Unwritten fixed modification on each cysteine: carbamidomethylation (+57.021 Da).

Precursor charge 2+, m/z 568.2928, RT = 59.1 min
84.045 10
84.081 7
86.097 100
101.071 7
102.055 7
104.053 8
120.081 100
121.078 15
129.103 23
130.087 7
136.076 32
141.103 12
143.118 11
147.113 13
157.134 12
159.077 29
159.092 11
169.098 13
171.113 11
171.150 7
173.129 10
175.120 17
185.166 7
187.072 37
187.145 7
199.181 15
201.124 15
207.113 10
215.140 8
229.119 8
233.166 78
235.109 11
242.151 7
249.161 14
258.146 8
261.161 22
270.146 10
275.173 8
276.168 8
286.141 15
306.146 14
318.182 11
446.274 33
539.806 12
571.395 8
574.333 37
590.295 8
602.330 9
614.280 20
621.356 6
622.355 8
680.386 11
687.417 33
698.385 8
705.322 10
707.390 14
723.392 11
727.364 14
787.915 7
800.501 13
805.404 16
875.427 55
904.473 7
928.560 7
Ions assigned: imm(E-H2O) = 84.045; imm(K-NH3) = 84.081; imm(L/I) = 86.097; imm(Q) = 101.071; imm(E) = 102.055; imm(F) = 120.081; y1-H2O = 129.103; y1-NH3 = 130.087; y1 = 147.113; imm(W) = 159.092; a2 = 233.166; y2-NH3 = 258.146; b2 = 261.161; y2 = 275.173; internal GLD = 286.141; b3 = 318.182; y4 = 590.295; y5 = 705.322; y7 = 875.427
Interpretation: FLGLDWEQK (99%)
Mods: none; Chemical formula: C54H78N12O15; Calculated mass: 1134.5710 Da; Precursor mass error: +0.1 ppm; Share of listed intensity explained: 45%; Bonds covered: 6 of 8; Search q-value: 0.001

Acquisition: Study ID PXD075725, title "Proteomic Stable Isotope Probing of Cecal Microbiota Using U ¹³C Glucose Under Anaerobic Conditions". The sample: organism: mouse cecal microbiota; treatment: 100% U-13C glucose labelling; medium: deoxygenated M9 medium with 0.3 g/L sodium thioglycolate; setting: anaerobic incubation. The protease used was trypsin. MS instrument: Orbitrap Fusion Lumos | fragmentation: HCD.